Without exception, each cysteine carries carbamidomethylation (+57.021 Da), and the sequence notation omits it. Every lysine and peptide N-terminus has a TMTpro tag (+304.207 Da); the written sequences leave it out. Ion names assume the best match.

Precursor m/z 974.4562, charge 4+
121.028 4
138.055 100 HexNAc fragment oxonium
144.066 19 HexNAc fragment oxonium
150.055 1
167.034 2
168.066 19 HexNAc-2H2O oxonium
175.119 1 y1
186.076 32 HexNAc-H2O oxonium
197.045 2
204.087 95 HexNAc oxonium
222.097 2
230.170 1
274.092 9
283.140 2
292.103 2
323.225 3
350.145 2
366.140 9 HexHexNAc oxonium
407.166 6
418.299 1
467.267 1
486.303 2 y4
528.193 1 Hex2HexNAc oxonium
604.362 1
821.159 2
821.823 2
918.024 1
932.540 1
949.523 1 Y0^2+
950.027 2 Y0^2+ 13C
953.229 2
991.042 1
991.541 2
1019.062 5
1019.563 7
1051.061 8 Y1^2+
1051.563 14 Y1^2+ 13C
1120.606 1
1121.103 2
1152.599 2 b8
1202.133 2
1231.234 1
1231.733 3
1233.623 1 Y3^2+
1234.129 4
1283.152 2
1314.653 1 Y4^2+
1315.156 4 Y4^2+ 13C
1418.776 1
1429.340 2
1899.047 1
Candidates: {"M(+15.99)IENGSLSFLPTLR, glycosylated (about 1997 Da of glycan, composition uncertain)": 0.90}
Precursor neutral mass: 3893.796 Da

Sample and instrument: Source organism: Homo sapiens. Glycoproteomic profiling of human aortic valve leaflets to study extracellular matrix and proteoglycan (hyalectan) remodeling in calcific aortic valve disease. Control valves from transplant donors were compared with noncalcified and calcified regions of diseased valves, multiplexed by TMTpro labelling with a pooled reference channel. Experimental condition: material: aortic valve leaflet; extract: guanidine HCl extract, glycopeptide enriched (HILIC-Z); multiplexed groups: control valve, noncalcified and calcified regions of diseased valve, pooled reference. The digest was prepared with trypsin. Tandem mass spectra were obtained on Orbitrap Ascend by means of HCD fragmentation.